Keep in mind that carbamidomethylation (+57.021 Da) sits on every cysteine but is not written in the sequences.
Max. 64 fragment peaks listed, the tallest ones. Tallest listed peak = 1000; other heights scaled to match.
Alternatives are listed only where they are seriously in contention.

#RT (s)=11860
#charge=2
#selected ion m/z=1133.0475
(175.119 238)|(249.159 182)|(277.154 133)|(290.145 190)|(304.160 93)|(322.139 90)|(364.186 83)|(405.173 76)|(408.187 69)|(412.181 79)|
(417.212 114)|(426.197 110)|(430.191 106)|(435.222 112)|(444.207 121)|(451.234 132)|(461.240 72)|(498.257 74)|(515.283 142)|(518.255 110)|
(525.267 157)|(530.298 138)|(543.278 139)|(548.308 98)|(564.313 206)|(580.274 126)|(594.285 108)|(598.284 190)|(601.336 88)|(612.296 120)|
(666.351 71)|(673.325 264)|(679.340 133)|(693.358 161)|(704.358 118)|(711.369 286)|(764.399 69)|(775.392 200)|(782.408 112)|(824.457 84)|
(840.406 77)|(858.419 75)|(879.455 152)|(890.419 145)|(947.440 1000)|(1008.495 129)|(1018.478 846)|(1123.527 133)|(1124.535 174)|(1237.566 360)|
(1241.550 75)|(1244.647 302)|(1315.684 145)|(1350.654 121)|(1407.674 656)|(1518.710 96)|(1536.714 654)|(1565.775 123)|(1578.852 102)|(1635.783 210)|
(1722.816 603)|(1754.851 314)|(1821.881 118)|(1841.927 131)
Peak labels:
175.119,y1
304.160,y2
426.197,b5-H2O
444.207,b5
515.283,a6
525.267,b6-H2O
543.278,b6
564.313,y4
612.296,b7-H2O
679.340,y5
711.369,b8-H2O
775.392,y6-NH3
840.406,b9-H2O
858.419,b9
879.455,y7
1008.495,y8
1123.527,y9
1124.535,parent-NH3++
1237.566,y10
1350.654,y11
1407.674,y12
1518.710,y13-H2O
1536.714,y13
1635.783,y14
1722.816,y15
1821.881,y16
Interpretation: LGGSEVSVEGLNDESLDLFER (confidence 0.99)
Mods: none
Calculated monoisotopic mass: 2264.0808 Da
Intensity explained: 46%
Cleavages seen: 14 of 20
Precursor neutral mass: 2264.080 Da

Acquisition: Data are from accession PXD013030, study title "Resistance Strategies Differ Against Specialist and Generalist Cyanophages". Conditions of this sample: organism: Synechococcus; treatment: cyanophage infection. Proteins were cut into peptides with trypsin. Peptides were fragmented with HCD and the spectra were recorded on Q Exactive.